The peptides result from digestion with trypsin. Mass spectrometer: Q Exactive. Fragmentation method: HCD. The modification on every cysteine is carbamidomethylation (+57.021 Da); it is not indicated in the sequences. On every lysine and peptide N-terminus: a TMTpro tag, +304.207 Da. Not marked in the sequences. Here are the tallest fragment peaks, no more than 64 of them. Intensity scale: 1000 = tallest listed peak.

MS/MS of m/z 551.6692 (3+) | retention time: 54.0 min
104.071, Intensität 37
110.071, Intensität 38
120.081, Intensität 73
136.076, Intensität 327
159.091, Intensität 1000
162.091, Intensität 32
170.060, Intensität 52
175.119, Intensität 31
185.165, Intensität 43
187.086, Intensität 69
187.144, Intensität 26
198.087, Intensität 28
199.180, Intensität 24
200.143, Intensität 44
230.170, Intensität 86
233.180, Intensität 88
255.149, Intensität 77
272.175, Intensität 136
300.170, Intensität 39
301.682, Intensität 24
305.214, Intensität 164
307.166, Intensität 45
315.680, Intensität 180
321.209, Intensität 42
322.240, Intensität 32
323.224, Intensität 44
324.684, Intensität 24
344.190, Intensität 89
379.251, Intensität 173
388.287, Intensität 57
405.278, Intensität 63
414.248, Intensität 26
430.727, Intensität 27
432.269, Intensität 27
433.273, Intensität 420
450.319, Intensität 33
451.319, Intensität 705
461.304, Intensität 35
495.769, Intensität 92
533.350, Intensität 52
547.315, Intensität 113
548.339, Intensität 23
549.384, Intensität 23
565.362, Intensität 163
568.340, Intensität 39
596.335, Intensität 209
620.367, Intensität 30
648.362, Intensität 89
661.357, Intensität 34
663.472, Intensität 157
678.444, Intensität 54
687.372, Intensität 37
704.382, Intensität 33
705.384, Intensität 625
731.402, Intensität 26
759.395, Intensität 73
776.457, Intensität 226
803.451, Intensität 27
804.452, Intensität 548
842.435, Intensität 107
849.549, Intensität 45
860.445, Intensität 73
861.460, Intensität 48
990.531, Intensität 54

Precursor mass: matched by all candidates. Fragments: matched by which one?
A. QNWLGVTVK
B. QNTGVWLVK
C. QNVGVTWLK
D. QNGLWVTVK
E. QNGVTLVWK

Choice B (QNTGVWLVK). Per candidate, the matched b and y ions number 3 for A, 9 for B, 3 for C, 3 for D and 5 for E.

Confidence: 0.99
Fragment ions:
imm(W)	159.091
int(WL-28)	272.175
int(WL)	300.170
tag ion	305.214
a(1)	405.278
b(1)	433.273
y(1)	451.319
b(2)	547.315
a(3)	620.367
b(3)	648.362
y(3)	663.472
b(4)-18	687.372
b(4)	705.384
a(5)	776.457
b(5)	804.452
y(4)	849.549
b(6)	990.531